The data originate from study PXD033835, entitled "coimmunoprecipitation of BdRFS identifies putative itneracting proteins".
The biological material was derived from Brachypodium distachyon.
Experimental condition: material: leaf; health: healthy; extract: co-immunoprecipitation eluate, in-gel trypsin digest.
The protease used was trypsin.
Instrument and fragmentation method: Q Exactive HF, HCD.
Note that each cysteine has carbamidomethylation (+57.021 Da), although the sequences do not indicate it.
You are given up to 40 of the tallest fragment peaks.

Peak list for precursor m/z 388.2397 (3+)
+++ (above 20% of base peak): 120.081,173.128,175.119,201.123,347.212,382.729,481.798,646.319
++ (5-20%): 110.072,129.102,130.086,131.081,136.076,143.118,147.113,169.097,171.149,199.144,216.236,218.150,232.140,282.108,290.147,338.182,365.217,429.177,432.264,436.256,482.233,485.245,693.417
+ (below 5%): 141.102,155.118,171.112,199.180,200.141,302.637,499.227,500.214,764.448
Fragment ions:
175.119,y1
693.417,y6
347.212,y6^2+
764.448,y7
382.729,y7^2+
432.264,y8^2+
481.798,y9^2+
201.123,b2
173.128,a2
141.102,int AP-CO
143.118,int VA-CO
169.097,int AP
171.112,int VA
171.149,int VV-CO
199.144,int VV
Matches:
- SLVVAPAPRPR 99%
Chemical formula: C52H91N17O13; Calculated mass: 1161.6982 Da; Precursor mass error: -0.8 ppm; Explained intensity: 53%; Order not shown by the fragments: S1-L2, P6-P10